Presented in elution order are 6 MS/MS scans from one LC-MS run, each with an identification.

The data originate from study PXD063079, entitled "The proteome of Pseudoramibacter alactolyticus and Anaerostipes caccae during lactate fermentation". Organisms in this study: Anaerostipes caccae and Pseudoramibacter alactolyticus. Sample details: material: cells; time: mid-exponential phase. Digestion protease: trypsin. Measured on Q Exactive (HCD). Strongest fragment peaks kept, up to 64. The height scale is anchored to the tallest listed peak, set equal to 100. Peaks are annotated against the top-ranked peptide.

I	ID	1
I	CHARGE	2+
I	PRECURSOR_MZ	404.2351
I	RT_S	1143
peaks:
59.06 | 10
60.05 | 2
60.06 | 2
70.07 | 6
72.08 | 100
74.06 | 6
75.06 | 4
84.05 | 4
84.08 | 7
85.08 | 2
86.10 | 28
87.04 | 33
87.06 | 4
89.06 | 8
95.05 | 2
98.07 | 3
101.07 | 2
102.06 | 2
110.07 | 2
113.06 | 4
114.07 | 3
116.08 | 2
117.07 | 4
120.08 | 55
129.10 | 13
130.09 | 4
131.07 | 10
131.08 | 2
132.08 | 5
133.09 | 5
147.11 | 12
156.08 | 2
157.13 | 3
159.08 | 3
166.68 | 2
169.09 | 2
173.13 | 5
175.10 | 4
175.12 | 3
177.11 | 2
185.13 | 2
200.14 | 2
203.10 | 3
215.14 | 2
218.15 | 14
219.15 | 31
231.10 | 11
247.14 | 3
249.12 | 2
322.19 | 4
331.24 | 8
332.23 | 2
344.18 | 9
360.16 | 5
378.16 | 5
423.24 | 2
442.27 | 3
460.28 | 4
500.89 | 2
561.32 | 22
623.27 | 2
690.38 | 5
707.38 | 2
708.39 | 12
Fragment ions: y1 +K 147.11; y2 +A 218.15; y3 +I 331.24; y4 +E 460.28; y5 +T 561.32; y6 +F 708.39; b2 +VF 247.14; y1-H2O 129.10; y1-NH3 130.09; y2-H2O 200.14; y4-H2O 442.27; y6-H2O 690.38; a2 219.15; internal IA-CO 157.13; internal IA 185.13; internal TE-CO 203.10; internal TE 231.10; internal FT 249.12; internal TEI 344.18; internal FTE-H2O 360.16; internal FTE 378.16; V immonium 72.08; T immonium 74.06; E-H2O immonium 84.05; K-NH3 immonium 84.08; L/I immonium 86.10; E immonium 102.06; F immonium 120.08
Possible sequences: {"VFTEIAK": "secure, 99%"}
Mass error: +2.3 ppm
Share of listed intensity explained: 71%
Backbone bonds with an ion: 6 of 6

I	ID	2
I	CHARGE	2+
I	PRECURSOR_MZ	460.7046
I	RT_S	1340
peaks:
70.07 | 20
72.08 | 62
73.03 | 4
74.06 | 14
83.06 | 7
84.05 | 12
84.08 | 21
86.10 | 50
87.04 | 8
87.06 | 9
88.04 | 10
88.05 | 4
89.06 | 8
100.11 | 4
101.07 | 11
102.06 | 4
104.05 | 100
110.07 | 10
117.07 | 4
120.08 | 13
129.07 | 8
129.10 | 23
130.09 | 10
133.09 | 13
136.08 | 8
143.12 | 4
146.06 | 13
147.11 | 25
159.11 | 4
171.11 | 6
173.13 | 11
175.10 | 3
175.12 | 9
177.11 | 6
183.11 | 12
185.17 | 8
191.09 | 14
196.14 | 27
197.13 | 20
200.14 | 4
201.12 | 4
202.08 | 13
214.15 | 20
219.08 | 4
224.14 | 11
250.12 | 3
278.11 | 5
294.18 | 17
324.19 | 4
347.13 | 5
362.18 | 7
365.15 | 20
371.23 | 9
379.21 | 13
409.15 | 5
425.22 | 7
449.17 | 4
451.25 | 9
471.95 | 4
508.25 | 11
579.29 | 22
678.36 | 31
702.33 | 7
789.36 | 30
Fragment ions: y1 +K 147.11; y2 +F 294.18; y3 +M 425.22; y5 +NY 702.33; y6 +S 789.36; b2 +MS 219.08; y1-H2O 129.10; y1-NH3 130.09; a2 191.09; internal SNY-H2O 347.13; internal SNY 365.15; internal NYM 409.15; K-NH3 immonium 84.08; N immonium 87.06; M immonium 104.05; F immonium 120.08; Y immonium 136.08
Possible sequences: {"MSNYMFK": "secure, 99%"}
Mass error: +1.6 ppm
Share of listed intensity explained: 36%
Backbone bonds with an ion: 5 of 6
Probable second peptide in the scan: QIVAEFGR [z=2] - y1 175.12; y3 379.21; y4 508.25; y5 579.29; y6 678.36

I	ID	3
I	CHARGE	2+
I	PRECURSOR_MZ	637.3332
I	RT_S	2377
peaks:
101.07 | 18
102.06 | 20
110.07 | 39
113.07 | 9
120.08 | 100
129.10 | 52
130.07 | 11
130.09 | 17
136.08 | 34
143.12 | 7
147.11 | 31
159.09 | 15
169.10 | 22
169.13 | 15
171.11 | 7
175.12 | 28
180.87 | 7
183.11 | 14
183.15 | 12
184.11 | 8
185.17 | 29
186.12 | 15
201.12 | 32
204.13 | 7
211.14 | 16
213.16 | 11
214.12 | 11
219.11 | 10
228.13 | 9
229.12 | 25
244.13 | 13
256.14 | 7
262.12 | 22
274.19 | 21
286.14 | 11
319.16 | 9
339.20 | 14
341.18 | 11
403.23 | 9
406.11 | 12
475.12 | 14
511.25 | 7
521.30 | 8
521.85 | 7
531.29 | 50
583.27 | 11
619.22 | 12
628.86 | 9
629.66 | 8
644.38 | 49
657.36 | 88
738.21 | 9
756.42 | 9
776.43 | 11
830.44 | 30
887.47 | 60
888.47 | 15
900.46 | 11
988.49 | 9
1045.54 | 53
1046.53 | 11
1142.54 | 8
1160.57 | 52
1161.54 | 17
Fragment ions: y1 +R 175.12; y2 +V 274.19; y3 +E 403.23; y4 +Q 531.29; y5 +L 644.38; y7 +GW 887.47; y9 +GT 1045.54; y10 +D 1160.57; b2 +ID 229.12; b3 +G 286.14; a2 201.12; Q immonium 101.07; E immonium 102.06; W immonium 159.09
Possible sequences: {"IDGTGWLQEVR": "secure, 99%"}
Mass error: +4.4 ppm
Share of listed intensity explained: 34%
Backbone bonds with an ion: 9 of 10

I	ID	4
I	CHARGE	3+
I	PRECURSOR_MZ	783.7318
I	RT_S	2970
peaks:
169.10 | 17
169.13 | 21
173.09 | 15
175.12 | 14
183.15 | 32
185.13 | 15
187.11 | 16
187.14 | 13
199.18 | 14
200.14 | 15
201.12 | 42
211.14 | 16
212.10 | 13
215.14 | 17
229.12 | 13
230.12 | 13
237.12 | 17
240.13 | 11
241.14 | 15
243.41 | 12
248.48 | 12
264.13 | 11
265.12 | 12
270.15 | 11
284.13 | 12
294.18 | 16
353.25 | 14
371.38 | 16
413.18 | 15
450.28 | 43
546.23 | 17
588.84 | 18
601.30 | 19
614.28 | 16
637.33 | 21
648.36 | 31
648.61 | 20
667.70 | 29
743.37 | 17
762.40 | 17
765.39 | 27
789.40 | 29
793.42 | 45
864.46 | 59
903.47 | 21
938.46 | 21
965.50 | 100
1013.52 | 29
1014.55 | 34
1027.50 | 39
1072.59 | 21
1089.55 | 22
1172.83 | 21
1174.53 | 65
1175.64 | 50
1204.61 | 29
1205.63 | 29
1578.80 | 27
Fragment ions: y3 +FRK 450.28; y6 +IDD 793.42; y7 +A 864.46; y8 +T 965.50; y10 +PL 1175.64; b5 637.33; b6 +Q 765.39; b8 +FD 1027.50; b9 +M[Oxidation] 1174.53
Possible sequences: {"KLTYMQFDM[Oxidation]PLTAIDDFRK": "probable, 90%"}
Mass error: +8.1 ppm
Share of listed intensity explained: 33%
Backbone bonds with an ion: 8 of 18

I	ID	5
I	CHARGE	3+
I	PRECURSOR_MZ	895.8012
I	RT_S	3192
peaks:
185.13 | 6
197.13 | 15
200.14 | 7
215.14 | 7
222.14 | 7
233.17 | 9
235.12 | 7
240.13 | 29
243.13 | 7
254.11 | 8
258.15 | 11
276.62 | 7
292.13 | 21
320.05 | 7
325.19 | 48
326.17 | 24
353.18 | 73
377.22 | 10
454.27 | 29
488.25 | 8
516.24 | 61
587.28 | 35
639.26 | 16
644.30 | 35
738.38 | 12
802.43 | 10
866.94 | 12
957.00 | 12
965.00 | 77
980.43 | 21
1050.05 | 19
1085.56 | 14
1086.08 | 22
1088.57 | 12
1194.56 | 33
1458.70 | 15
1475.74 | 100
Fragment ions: y6 639.26; y9 +NNL 980.43; y11 +TL 1194.56; y14 +PAL 1475.74; y14++ 738.38; y15++ +K 802.43; y16++ +E 866.94; y18++ +PV 965.00; y20++ +GI 1050.05; y21++ +A 1085.56; b3 +[Gln->pyro-Glu]-QAA 254.11; b4 +V 353.18; b5 +Y 516.24; b6 +A 587.28; b7 +G 644.30; y14-NH3 1458.70; a4 325.19; a5 488.25; internal AL 185.13; internal PV 197.13; internal LT 215.14; internal EK-H2O 240.13; internal EK 258.15; internal YAG 292.13; internal PVE 326.17; internal PVEK 454.27
Possible sequences: {"[Gln->pyro-Glu]-QAAVYAGIPVEKPALTLNNLC[Carbamidomethyl]GSGMK": "probable, 90%"}
Mass error: +5.6 ppm
Share of listed intensity explained: 87%
Backbone bonds with an ion: 12 of 25

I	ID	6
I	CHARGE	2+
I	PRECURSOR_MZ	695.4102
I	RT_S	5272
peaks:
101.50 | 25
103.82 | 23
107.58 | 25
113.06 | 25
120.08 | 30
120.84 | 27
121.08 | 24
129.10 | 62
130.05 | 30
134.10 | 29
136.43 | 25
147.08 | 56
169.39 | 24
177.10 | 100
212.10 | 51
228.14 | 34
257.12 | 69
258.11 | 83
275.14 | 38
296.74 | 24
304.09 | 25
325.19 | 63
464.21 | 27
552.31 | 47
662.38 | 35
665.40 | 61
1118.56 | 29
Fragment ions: y1 +Q 147.08; y2 +Q 275.14; b6 662.38; y1-NH3 130.05; y2-H2O 257.12; y2-NH3 258.11; internal IPN 325.19; internal PNILN 552.31; internal PNILNI 665.40
Possible sequences: {"[Gln->pyro-Glu]-QLIPNILNIIQQ": "probable, 90%"}
Mass error: +2.2 ppm
Share of listed intensity explained: 44%
Backbone bonds with an ion: 3 of 11